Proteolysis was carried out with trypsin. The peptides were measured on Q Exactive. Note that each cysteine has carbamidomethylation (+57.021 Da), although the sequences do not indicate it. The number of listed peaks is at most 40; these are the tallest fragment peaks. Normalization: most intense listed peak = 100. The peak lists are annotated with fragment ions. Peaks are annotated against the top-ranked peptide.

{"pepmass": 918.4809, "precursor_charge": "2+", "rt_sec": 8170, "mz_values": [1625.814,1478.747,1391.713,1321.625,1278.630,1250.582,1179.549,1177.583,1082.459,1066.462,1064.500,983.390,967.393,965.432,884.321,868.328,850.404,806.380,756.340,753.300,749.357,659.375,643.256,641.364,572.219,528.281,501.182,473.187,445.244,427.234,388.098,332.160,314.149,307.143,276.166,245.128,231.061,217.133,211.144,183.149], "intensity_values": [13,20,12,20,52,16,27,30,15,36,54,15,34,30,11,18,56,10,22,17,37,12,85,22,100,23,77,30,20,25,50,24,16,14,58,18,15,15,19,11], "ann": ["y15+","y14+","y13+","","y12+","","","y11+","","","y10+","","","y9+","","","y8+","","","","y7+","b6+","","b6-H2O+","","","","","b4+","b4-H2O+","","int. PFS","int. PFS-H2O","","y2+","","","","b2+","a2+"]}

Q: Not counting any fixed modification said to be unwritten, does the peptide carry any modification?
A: No.

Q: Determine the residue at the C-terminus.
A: Arginine, written R.

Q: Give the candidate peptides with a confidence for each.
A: IPFSLTIVDTPGFGDTR
P(correct): 99%
Other contenders: none